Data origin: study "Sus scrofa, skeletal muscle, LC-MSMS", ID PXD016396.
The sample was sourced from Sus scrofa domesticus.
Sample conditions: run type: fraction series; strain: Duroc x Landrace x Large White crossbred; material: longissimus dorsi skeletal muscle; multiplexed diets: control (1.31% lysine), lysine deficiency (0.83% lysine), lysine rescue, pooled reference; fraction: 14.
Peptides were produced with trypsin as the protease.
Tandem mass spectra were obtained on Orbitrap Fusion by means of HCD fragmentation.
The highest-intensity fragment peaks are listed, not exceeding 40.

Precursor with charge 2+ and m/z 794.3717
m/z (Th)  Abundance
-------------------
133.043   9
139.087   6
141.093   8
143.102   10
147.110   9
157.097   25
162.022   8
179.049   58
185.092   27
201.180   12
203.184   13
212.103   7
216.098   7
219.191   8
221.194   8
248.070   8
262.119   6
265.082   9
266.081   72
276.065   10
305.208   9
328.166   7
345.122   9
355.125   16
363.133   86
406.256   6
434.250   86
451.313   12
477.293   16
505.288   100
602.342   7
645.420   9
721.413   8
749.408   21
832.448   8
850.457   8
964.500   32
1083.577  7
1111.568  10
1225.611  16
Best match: (+304.21)-EAPFTNFNPSC(+57.02)
Confidence in the match: secure, 99%
Chemical formula: C63[13C]7H102N17[15N]O22S
Calculated mass: 1586.7342 Da
Precursor mass error: -3.4 ppm
Bonds covered: 10 of 10
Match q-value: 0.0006
Observed mass: 1586.729 Da
Specificity: one end was not made by the enzyme
Peak annotations: 133.043 (C(cam) immonium), 157.097 (int(PS-CO)), 179.049 (y(1)), 185.092 (int(PS)), 212.103 (int(NP)), 216.098 (int(TN)), 248.070 (y(2)-H2O), 262.119 (int(NF)), 266.081 (y(2)), 345.122 (y(3)-H2O), 363.133 (y(3)), 406.256 (a(1)), 434.250 (b(1)), 477.293 (a(2)), 505.288 (b(2)), 602.342 (b(3)), 721.413 (a(4)), 749.408 (b(4)), 832.448 (b(5)-H2O), 850.457 (b(5)), 964.500 (b(6)), 1083.577 (a(7)), 1111.568 (b(7)), 1225.611 (b(8))